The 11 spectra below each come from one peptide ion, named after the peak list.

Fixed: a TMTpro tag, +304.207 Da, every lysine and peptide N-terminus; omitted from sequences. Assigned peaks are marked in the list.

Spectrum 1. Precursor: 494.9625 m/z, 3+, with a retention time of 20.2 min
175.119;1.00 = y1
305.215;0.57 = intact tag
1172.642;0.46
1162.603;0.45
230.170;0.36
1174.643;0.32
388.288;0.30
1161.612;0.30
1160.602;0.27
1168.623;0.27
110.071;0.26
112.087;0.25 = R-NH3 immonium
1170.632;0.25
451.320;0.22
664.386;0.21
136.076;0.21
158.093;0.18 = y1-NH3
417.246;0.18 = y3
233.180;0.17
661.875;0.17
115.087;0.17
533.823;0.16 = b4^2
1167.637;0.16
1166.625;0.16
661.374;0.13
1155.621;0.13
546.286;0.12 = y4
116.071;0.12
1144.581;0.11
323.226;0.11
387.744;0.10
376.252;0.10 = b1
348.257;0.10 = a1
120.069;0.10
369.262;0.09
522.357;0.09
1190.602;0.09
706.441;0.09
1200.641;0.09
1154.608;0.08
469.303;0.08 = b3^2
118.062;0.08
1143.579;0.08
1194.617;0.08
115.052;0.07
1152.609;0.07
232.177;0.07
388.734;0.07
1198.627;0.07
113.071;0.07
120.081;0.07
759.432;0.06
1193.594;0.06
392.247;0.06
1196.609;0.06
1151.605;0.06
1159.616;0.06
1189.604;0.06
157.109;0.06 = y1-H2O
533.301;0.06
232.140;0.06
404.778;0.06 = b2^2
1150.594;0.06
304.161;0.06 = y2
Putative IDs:
#1 AKEELER: fairly high, 95%
Formula: C52[13C]14H113N13[15N]4O20
Mass error: -2.8 ppm
Matched intensity: 28%
Order not shown by the fragments: none

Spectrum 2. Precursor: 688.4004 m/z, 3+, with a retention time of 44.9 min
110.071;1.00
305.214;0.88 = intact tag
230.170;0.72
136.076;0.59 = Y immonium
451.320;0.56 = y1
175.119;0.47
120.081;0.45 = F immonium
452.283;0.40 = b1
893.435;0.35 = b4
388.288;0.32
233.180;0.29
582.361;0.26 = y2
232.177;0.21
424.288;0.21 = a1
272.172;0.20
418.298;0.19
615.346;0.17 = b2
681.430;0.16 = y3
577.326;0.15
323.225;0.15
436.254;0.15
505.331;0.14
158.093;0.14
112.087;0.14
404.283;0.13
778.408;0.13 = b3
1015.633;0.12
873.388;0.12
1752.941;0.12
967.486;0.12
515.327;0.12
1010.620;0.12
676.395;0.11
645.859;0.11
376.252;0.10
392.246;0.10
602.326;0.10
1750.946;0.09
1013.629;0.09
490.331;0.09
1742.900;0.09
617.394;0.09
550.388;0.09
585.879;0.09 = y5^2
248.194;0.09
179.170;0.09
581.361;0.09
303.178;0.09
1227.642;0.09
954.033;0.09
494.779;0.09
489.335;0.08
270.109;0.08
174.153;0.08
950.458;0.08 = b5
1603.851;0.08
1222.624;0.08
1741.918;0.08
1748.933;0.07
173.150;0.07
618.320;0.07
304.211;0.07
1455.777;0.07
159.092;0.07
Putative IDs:
#1 FYYDGKVMK: high, 99%
Formula: C79[13C]21H154N14[15N]6O23S
Mass error: +2.5 ppm
Matched intensity: 36%
Protein: DNA topoisomerase 1 (TOP1, P11387)
Species: Homo sapiens
Order not shown by the fragments: none

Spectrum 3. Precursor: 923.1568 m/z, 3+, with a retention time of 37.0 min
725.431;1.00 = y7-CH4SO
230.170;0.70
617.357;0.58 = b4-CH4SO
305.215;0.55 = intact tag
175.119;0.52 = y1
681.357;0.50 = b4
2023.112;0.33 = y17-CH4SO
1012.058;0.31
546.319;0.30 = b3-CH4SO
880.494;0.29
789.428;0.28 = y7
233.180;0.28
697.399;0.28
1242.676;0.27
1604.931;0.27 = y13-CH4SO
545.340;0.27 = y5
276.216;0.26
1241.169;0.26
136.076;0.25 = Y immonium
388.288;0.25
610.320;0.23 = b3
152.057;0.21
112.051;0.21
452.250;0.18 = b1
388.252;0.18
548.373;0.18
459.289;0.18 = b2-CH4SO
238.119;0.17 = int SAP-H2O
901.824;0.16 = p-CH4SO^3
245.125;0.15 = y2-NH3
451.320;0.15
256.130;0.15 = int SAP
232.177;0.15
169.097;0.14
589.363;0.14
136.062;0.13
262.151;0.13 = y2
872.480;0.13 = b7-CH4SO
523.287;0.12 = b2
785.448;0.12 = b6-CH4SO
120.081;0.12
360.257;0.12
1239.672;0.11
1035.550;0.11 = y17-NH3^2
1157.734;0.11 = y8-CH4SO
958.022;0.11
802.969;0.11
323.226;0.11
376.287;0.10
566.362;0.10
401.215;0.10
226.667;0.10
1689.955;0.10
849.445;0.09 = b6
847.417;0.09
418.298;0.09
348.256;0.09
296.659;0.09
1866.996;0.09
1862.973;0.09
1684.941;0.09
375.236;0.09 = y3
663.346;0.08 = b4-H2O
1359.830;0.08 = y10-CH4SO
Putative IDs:
#1 M(ox)ASAPASYGSTTTKPM(ox)GLLSR: high, 99%
Formula: C106[13C]14H201N27[15N]4O38S2
Mass error: -2.0 ppm
Matched intensity: 54%
Protein: Sec1 family domain-containing protein 1 (SCFD1, Q8WVM8)
Species: Homo sapiens
Order not shown by the fragments: P5-A6, S7-K14, P15-M16, G17-L18

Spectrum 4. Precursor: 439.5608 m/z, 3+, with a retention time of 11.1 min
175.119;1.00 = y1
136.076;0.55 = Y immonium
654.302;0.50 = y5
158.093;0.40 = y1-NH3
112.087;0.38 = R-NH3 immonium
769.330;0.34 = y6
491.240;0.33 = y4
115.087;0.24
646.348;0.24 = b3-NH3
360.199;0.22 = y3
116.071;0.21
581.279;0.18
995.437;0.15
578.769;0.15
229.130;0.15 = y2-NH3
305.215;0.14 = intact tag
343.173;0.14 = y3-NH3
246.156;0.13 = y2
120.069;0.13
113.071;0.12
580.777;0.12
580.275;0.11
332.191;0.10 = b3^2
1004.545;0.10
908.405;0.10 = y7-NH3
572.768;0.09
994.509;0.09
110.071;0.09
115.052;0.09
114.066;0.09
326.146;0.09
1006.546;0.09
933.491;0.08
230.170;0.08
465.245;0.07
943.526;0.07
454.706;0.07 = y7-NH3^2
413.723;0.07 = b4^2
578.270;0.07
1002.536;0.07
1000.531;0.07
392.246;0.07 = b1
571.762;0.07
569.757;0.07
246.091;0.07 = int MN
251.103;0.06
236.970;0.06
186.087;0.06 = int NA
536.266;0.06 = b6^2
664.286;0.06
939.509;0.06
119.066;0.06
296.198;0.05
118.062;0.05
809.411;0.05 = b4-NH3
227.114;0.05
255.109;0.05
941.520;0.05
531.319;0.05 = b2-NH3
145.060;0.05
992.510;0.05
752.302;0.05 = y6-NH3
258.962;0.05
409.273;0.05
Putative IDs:
#1 SRDYMNAR: high, 99%
Formula: C48[13C]7H90N16[15N]2O17S
Mass error: -1.7 ppm
Matched intensity: 59%
Protein: Cleavage stimulation factor subunit 3 (CSTF3, Q12996)
Species: Homo sapiens
Order not shown by the fragments: none

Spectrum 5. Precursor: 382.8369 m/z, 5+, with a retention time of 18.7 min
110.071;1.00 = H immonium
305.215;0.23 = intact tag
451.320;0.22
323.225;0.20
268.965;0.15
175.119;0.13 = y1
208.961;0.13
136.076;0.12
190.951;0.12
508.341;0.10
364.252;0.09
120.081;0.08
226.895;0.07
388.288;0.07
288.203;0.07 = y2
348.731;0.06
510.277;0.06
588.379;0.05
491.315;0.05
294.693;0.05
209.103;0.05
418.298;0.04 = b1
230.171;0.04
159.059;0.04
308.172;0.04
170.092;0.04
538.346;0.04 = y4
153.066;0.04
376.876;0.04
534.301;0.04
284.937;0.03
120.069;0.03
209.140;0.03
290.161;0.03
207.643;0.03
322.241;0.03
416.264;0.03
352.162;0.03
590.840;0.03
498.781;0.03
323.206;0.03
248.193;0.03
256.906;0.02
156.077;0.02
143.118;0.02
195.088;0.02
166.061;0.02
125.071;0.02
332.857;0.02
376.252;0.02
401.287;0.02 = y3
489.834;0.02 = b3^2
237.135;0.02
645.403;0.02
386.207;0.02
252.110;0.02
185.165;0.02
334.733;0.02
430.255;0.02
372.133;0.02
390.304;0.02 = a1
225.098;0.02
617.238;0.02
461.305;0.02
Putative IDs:
#1 IQKHQEHILR: high, 99%
Formula: C73[13C]14H146N22[15N]4O21
Mass error: -1.3 ppm
Matched intensity: 37%
Protein: Transcription intermediary factor 1-beta (TRIM28, Q13263)
Species: Homo sapiens
Order not shown by the fragments: Q2-K3, H4-E6

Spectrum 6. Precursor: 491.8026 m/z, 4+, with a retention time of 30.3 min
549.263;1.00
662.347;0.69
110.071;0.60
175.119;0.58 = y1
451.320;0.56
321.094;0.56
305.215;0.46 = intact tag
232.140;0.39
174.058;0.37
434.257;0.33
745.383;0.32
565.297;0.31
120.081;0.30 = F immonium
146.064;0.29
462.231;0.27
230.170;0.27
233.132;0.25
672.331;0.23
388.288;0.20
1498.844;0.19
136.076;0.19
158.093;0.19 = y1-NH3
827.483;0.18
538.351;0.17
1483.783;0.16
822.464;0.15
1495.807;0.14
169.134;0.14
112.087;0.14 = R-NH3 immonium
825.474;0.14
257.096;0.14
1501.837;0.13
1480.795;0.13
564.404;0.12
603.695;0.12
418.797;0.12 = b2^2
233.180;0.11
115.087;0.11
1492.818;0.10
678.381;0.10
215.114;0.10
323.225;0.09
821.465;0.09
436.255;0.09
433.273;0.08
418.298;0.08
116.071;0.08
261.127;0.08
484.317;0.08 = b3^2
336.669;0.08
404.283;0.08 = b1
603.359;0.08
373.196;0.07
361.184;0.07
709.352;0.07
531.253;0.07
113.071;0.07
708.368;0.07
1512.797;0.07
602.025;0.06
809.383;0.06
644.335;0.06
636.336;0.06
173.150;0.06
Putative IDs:
#1 VKMFENKR: fairly high, 90%
Formula: C70[13C]21H153N17[15N]6O21S
Mass error: -2.3 ppm
Matched intensity: 15%
Protein: Tight junction protein 1 (TJP1, Q07157)
Species: Homo sapiens
Order not shown by the fragments: F4-K7

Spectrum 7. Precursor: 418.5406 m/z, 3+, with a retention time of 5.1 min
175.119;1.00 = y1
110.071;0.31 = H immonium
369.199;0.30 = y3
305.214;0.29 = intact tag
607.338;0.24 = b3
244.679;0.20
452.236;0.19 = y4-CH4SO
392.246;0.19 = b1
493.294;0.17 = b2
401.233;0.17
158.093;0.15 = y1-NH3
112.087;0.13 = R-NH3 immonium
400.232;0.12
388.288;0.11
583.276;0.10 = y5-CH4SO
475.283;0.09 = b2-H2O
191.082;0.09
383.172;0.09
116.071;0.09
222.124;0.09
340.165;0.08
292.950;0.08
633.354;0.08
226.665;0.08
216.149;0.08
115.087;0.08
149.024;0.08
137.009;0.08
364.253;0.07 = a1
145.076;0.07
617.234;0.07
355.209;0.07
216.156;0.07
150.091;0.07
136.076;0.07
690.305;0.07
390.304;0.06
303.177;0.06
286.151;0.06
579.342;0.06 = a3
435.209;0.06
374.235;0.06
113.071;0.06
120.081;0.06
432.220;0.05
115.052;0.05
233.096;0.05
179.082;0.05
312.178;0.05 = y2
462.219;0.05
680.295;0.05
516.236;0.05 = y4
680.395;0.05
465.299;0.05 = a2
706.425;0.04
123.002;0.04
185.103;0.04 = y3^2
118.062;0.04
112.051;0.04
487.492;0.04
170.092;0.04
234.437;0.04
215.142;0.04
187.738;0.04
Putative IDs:
#1 STNMM(ox)GHR: fairly high, 95%
#2 STNM(ox)MGHR: very low, 5%
Too few site-determining ions to place the modification firmly.
Formula: C43[13C]7H85N15[15N]2O16S2
Mass error: +1.8 ppm
Matched intensity: 52%
Protein: Translocation protein SEC62 (SEC62, Q99442)
Species: Homo sapiens
Order not shown by the fragments: none

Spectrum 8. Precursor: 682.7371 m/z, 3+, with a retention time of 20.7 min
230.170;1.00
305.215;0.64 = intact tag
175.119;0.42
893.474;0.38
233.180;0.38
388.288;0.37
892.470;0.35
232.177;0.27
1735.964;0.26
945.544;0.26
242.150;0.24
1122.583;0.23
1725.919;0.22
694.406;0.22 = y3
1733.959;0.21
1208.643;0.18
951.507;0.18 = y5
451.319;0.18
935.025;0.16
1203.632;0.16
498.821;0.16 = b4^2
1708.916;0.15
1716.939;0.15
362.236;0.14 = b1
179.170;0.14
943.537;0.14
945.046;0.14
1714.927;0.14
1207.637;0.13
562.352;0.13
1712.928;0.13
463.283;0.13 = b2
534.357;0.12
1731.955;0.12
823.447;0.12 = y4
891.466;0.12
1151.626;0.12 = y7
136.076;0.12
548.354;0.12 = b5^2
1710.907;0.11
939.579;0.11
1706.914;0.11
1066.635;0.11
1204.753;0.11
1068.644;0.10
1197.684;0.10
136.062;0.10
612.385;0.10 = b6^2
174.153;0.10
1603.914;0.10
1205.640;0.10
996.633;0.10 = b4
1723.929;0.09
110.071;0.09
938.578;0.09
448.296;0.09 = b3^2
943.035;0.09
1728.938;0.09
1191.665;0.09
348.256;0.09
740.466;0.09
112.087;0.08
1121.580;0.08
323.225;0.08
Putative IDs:
#1 GTKTVQEKEN: fairly high, 90%
Formula: C70[13C]21H155N17[15N]6O28
Mass error: -2.1 ppm
Matched intensity: 19%
Protein: Large ribosomal subunit protein uL2 (RPL8, P62917)
Species: Homo sapiens
Order not shown by the fragments: K8-N10

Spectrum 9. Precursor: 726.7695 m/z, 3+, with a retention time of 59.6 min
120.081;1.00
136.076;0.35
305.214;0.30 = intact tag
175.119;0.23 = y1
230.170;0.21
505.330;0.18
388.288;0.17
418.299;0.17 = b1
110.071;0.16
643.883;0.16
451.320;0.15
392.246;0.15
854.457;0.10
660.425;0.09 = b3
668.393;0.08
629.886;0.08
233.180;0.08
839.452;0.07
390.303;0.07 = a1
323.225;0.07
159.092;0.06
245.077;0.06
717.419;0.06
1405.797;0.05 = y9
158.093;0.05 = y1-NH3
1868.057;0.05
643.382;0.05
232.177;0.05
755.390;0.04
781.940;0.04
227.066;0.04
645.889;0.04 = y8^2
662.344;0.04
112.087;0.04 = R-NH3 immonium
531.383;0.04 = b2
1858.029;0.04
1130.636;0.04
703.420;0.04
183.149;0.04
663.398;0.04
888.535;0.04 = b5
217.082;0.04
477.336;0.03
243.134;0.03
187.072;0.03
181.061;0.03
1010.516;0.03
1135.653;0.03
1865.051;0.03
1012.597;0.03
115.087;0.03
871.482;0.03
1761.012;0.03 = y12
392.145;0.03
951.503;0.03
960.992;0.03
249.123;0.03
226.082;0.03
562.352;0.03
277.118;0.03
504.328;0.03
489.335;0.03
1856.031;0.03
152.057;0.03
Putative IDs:
#1 ILELDQELIKAER: fairly high, 90%
Formula: C85[13C]14H170N20[15N]4O29
Mass error: -2.3 ppm
Matched intensity: 21%
Protein: DNA repair protein RAD50 (RAD50, Q92878)
Species: Homo sapiens
Order not shown by the fragments: Q6-E12

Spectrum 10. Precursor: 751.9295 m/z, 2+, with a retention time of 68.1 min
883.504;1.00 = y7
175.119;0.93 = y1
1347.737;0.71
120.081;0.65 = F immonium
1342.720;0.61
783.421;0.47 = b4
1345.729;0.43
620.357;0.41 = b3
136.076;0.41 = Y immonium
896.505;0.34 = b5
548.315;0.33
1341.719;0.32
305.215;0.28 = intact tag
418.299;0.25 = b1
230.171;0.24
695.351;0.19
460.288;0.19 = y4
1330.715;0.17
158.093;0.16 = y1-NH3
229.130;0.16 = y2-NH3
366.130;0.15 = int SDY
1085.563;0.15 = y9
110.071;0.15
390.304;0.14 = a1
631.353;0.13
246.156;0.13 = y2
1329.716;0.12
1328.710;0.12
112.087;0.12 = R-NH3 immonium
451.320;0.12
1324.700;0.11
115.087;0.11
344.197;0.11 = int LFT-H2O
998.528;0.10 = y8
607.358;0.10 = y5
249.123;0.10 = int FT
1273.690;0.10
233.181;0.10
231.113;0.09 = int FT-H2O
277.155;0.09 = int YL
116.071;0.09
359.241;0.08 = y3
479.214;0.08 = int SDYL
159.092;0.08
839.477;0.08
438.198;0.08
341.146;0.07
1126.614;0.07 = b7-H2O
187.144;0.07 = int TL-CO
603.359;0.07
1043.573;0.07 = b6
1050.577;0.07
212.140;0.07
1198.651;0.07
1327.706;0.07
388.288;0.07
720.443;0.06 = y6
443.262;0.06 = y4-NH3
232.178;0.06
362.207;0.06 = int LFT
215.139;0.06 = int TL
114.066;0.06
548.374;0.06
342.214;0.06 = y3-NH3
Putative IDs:
#1 LSDYLFTLAR: high, 99%
Formula: C64[13C]7H112N14[15N]2O19
Mass error: -1.4 ppm
Matched intensity: 59%
Protein: Corrinoid adenosyltransferase MMAB (MMAB, Q96EY8)
Species: Homo sapiens
Order not shown by the fragments: none

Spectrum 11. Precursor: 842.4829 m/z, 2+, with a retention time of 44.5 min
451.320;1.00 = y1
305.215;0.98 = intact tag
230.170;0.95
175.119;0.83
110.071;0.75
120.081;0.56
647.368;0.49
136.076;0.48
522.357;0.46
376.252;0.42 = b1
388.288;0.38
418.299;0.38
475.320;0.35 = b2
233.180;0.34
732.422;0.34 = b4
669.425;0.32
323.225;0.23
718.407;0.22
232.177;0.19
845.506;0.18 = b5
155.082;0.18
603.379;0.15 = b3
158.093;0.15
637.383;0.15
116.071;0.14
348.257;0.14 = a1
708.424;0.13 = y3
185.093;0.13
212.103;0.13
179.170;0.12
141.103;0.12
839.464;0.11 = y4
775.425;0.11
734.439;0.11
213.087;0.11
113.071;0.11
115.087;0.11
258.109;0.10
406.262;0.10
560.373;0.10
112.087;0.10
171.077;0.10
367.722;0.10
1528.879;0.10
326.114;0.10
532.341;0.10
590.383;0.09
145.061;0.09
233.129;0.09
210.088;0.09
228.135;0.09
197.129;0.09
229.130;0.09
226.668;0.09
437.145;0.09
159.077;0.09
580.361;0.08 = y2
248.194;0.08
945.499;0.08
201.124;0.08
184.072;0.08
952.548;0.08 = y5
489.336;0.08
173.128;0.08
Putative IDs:
#1 AVQEIMQEK: high, 99%
Formula: C61[13C]14H128N14[15N]4O22S
Mass error: -0.6 ppm
Matched intensity: 27%
Protein: Trifunctional purine biosynthetic protein adenosine-3 (GART, P22102)
Species: Homo sapiens
Order not shown by the fragments: none

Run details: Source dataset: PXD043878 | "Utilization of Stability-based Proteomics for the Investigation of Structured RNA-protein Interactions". The sample originates from Homo sapiens. Experimental condition: strain: LNCaP; material: nuclear lysate. Protein digestion was performed with trypsin. Instrument = Orbitrap Exploris 480; fragmentation = HCD.